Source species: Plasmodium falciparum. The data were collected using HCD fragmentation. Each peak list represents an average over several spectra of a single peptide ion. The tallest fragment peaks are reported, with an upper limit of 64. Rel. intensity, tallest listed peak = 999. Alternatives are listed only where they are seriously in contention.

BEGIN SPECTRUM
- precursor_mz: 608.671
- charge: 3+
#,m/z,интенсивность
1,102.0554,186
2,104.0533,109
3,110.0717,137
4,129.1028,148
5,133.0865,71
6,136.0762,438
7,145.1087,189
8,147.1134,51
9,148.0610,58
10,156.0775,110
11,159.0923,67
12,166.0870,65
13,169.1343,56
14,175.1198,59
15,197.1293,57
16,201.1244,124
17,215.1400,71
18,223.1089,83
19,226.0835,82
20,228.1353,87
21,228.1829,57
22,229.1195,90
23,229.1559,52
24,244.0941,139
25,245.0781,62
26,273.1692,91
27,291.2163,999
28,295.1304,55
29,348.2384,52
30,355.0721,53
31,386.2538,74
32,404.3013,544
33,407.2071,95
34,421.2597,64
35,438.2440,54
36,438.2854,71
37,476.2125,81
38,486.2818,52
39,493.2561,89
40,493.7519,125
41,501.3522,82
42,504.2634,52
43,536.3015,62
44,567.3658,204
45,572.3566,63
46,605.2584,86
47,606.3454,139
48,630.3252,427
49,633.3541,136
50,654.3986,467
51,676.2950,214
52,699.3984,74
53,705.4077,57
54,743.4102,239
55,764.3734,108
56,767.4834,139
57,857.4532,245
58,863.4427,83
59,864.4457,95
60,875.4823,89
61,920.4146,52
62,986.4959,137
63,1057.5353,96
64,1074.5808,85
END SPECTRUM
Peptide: (itraq4)-QIDELNEAISYIK(itraq4), 99%
PTMs: an iTRAQ 4-plex tag on the N-terminus and an iTRAQ 4-plex tag on K13; Theoretical neutral mass: 1822.9920 Da; Explained intensity: 59%; Backbone bonds with an ion: 11 of 12
Matched peaks: E immonium (102.0554); Y immonium (136.0762); tag ion (145.1087); int IS (201.1244); int NE-H2O (226.0835); int LN (228.1353); int ID (229.1195); int NE (244.0941); int DE (245.0781); b1 (273.1692); y1 (291.2163); b2 (386.2538); y2 (404.3013); y3 (567.3658); b4 (630.3252); y4 (654.3986); b5 (743.4102); y5 (767.4834); b6 (857.4532); b7 (986.4959); b8 (1057.5353)